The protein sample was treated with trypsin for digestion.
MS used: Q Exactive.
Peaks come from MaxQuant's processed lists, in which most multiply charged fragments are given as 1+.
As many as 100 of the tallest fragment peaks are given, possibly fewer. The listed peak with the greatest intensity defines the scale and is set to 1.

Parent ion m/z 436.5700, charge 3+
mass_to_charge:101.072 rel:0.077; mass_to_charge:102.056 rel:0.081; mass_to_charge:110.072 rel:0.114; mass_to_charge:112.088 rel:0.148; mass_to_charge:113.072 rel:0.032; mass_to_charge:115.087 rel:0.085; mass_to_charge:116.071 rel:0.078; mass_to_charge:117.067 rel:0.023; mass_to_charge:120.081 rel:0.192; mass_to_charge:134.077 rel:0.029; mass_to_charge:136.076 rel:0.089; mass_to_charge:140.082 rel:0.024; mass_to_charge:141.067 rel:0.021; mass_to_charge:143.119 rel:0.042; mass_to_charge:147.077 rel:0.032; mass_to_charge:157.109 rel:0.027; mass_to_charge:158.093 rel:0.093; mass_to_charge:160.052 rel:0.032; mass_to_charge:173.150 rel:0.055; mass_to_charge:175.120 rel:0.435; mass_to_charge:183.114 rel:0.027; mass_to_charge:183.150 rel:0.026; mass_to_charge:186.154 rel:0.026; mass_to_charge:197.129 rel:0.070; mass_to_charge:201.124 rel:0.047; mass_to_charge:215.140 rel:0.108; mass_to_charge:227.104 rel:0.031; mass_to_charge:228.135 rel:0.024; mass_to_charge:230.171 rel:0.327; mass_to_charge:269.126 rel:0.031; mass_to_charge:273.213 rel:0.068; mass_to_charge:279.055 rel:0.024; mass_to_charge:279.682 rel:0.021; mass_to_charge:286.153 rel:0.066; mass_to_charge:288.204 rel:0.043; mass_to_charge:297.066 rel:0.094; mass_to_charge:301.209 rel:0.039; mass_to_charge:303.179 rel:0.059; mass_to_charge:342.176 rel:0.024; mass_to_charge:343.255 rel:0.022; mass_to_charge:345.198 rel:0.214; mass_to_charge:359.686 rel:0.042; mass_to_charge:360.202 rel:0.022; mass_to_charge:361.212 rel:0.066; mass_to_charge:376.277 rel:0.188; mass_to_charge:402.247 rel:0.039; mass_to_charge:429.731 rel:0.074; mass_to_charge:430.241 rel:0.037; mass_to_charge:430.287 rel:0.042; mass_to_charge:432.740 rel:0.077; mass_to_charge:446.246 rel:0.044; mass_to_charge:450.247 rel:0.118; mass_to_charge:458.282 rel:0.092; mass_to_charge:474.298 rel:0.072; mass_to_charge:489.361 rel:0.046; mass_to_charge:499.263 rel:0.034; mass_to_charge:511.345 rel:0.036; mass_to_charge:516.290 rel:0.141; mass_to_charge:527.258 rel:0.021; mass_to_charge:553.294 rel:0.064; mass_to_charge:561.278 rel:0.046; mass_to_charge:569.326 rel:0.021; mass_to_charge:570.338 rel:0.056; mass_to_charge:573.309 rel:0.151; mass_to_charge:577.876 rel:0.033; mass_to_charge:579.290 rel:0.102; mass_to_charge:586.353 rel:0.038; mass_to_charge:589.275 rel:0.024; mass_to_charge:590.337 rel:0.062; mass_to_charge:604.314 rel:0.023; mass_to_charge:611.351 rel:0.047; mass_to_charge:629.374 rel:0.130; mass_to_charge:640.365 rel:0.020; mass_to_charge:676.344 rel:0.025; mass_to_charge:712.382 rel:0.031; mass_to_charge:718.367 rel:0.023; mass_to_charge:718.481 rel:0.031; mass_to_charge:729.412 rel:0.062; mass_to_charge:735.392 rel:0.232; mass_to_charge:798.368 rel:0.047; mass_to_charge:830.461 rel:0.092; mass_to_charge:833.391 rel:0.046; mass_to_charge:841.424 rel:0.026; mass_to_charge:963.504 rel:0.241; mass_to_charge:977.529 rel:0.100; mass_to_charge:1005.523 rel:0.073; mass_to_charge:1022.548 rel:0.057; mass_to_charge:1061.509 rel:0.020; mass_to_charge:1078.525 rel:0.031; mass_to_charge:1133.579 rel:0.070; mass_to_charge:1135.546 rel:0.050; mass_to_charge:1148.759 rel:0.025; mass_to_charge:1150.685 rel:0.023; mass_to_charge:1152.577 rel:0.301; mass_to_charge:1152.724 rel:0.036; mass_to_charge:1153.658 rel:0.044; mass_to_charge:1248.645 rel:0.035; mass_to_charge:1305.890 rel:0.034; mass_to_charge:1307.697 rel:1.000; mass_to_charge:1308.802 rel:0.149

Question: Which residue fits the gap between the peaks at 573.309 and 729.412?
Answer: Peak-to-peak difference 156.103; matches arginine (R), residue mass 156.101.

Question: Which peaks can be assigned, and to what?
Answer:
175.120,y1
303.179,y2
450.247,y3
579.290,y4
735.392,y5
963.504,y7
345.198,b1
458.282,b2
573.309,b3
729.412,b4
429.731,b5 2+
1005.523,b6
1133.579,b7
157.109,y1-H2O
158.093,y1-NH3
286.153,y2-NH3
561.278,y4-H2O
718.367,y5-NH3
359.686,y5-NH3 2+
833.391,y6-NH3
712.382,b4-NH3
841.424,b5-NH3
430.287,a2
977.529,a6
1307.697,prec
101.072,Q immonium
102.056,E immonium
112.088,R-NH3 immonium
120.081,F immonium
230.171,whole tag

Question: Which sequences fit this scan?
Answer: [+229.1629]-DLDREFQR
Confidence: 99%
Lower-ranked matches: nothing close

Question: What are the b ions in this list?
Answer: b1, b2, b3, b4, b5, b6 and b7.

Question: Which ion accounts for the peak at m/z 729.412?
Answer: m/z 729.412, ion b4, the first 4 residues (DLDR), charge 1+.